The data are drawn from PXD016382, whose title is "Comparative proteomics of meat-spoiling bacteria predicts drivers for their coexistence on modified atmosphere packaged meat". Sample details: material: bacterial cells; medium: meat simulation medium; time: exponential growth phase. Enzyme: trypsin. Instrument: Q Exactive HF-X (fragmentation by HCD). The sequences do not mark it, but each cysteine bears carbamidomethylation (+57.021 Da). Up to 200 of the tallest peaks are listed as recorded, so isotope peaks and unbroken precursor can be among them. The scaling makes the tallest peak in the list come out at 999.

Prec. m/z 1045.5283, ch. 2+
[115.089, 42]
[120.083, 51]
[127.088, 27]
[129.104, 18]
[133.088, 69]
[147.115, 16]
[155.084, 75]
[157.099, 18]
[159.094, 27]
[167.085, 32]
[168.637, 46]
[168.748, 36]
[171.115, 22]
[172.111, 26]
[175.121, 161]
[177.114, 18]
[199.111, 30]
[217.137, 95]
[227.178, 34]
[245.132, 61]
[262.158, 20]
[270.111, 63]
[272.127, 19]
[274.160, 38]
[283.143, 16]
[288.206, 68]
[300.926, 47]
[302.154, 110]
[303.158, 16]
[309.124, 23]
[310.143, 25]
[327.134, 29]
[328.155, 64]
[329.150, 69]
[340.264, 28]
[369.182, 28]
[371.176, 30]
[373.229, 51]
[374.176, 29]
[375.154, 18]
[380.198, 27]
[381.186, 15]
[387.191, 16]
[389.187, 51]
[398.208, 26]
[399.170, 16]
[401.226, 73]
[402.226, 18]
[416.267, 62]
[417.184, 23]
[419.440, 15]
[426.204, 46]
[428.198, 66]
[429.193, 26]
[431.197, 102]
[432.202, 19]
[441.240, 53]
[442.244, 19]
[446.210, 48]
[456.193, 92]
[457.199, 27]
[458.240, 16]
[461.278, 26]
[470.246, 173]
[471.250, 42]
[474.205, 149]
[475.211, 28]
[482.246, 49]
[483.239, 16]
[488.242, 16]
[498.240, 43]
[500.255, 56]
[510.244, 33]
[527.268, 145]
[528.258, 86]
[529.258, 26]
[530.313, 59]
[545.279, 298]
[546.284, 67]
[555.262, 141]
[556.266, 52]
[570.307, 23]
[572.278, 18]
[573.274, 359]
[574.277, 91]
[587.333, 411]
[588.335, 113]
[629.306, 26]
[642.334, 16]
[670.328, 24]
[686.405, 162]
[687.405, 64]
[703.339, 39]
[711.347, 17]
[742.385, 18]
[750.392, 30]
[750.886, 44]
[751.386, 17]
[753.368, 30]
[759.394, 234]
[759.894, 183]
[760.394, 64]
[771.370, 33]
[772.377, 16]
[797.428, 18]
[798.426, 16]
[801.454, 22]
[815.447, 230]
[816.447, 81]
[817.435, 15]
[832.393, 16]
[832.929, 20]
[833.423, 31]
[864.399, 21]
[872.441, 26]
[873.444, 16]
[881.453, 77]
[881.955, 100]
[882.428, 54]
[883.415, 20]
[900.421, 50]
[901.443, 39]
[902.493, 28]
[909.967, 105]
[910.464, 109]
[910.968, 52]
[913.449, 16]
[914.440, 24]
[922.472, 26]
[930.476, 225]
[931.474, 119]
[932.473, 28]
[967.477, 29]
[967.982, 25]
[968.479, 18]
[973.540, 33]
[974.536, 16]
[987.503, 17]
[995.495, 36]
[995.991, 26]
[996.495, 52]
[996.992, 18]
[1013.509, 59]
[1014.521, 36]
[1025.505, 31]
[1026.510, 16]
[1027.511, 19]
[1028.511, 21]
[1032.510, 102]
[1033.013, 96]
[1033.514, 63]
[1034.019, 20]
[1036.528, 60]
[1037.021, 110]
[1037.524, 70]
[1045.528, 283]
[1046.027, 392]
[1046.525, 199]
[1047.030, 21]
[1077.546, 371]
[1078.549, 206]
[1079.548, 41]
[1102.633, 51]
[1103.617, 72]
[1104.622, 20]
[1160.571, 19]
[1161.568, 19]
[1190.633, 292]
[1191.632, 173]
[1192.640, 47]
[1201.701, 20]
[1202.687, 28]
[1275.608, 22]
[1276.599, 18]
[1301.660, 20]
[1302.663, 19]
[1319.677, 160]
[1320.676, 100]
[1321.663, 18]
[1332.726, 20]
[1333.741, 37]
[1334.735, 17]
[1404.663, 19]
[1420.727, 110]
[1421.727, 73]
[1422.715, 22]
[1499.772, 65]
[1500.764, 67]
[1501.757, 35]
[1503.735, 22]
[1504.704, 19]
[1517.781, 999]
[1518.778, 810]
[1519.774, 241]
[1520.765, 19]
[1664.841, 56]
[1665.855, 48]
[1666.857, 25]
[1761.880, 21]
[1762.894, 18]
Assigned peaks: 120.083 (F immonium), 127.088 (int GP-CO), 129.104 (a2), 155.084 (int GP), 157.099 (b2), 171.115 (int PT-CO), 175.121 (y1), 199.111 (int PT), 217.137 (int PF-CO), 245.132 (int PF), 270.111 (int DGP), 272.127 (b3), 288.206 (y2), 302.154 (int GPF), 303.158 (int GPF isotope), 310.143 (int PTE-H2O), 327.134 (int GDGP), 328.155 (int PTE), 329.150 (b4), 398.208 (a5), 416.267 (y3), 417.184 (int DGPF), 426.204 (b5), 441.240 (int PTEL), 442.244 (int PTEL isotope), 530.313 (y4), 545.279 (a6), 546.284 (a6 isotope), 555.262 (b6-H2O), 556.266 (b6-H2O isotope), 570.307 (y5-NH3), 572.278 (int PFPTE), 573.274 (b6), 574.277 (b6 isotope), 587.333 (y5), 588.335 (y5 isotope), 642.334 (a7), 670.328 (b7), 686.405 (y6), 687.405 (y6 isotope), 703.339 (int PTELFD), 750.392 (y13-H2O^2), 750.886 (y13-NH3^2), 751.386 (y13-NH3^2 isotope), 753.368 (b8-H2O), 759.394 (y13^2), 759.894 (y13^2 isotope), 760.394 (y13^2 2nd isotope), 771.370 (b8), 772.377 (b8 isotope), 815.447 (y7), 816.447 (y7 isotope), 832.929 (y14^2), 881.453 (y15^2), 881.955 (y15^2 isotope), 900.421 (b9), 909.967 (y16^2), 910.464 (y16^2 isotope), 910.968 (y16^2 2nd isotope), 913.449 (y8-NH3), 930.476 (y8), 931.474 (y8 isotope), 932.473 (y8 2nd isotope), 967.477 (y17^2), 967.982 (y17^2 isotope), 968.479 (y17^2 2nd isotope), 995.495 (b10-H2O), 1013.509 (b10), 1014.521 (b10 isotope), 1036.528 (precursor-H2O^2), 1037.021 (precursor-NH3^2), 1037.524 (precursor-NH3^2 isotope), 1045.528 (precursor^2), 1046.027 (precursor^2 isotope), 1046.525 (precursor^2 2nd isotope), 1047.030 (precursor^2 3rd isotope), 1077.546 (y9), 1078.549 (y9 isotope), 1079.548 (y9 2nd isotope), 1160.571 (b11), 1161.568 (b11 isotope), 1190.633 (y10), 1191.632 (y10 isotope), 1192.640 (y10 2nd isotope), 1275.608 (b12), 1301.660 (y11-H2O), 1302.663 (y11-H2O isotope), 1319.677 (y11), 1320.676 (y11 isotope), 1404.663 (b13), 1420.727 (y12), 1421.727 (y12 isotope), 1499.772 (y13-H2O), 1500.764 (y13-NH3), 1501.757 (y13-NH3 isotope), 1517.781 (y13), 1518.778 (y13 isotope), 1519.774 (y13 2nd isotope), 1520.765 (y13 3rd isotope), 1664.841 (y14), 1665.855 (y14 isotope), 1666.857 (y14 2nd isotope)
Candidate peptides:
1. VGDGPFPTELFDEVGNQIR, 0.99
Mods: none
Formula: C93H140N24O31
Theoretical neutral mass: 2089.0116 Da
Precursor error: +14.5 ppm
Bonds covered: 17 of 18
From protein: Adenylosuccinate synthetase (purA, A0AAW9K7M9)
Residues: 272-290
Protein's organism: Carnobacterium maltaromaticum
Observed mass: 2089.042 Da